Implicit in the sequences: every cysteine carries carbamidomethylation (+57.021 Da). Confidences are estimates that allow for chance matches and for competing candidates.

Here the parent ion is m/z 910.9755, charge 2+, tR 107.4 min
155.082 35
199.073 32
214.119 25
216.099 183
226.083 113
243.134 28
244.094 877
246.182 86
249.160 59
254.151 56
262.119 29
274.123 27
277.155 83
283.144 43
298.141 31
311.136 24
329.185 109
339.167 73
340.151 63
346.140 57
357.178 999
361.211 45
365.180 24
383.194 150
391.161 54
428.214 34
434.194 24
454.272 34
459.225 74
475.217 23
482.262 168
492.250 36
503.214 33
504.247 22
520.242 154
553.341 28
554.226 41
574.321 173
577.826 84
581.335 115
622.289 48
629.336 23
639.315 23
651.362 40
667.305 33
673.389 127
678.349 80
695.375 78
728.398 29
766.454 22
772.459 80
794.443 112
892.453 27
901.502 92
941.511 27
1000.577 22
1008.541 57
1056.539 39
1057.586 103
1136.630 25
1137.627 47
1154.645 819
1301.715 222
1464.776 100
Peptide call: NELYFPGVEVVNVDVK
Match confidence: 0.99
Mods: none; Molecular formula: C84H129N19O26; Theoretical neutral mass: 1819.9356 Da; Explained intensity: 83%; Protein match: Arylphorin subunit alpha (A0A8R2C8Y4); Location: 433-448; Organism: Bombyx mori; Precursor neutral mass: 1819.936 Da
Fragment assignments: 246.182 y2, 361.211 y3, 574.321 y5, 673.389 y6, 772.459 y7, 901.502 y8, 1000.577 y9, 1057.586 y10, 1154.645 y11, 577.826 y11++, 1301.715 y12, 651.362 y12++, 1464.776 y13, 244.094 b2, 357.178 b3, 520.242 b4, 667.305 b5, 1136.630 y11-H2O, 1137.627 y11-NH3, 226.083 b2-H2O, 339.167 b3-H2O, 340.151 b3-NH3, 503.214 b4-NH3, 216.099 a2, 329.185 a3, 492.250 a4, 639.315 a5, 155.082 int PG, 214.119 int VN, 243.134 int EL, 249.160 int LY-CO, 254.151 int PGV, 277.155 int LY, 383.194 int PGVE, 428.214 int VNVD, 482.262 int PGVEV, 581.335 int PGVEVV

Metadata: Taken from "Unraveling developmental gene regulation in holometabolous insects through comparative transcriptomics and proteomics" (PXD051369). The sample was obtained from Bombyx mori. The protease used was trypsin. Instrument used: Orbitrap Exploris 480. Fragmentation used: HCD.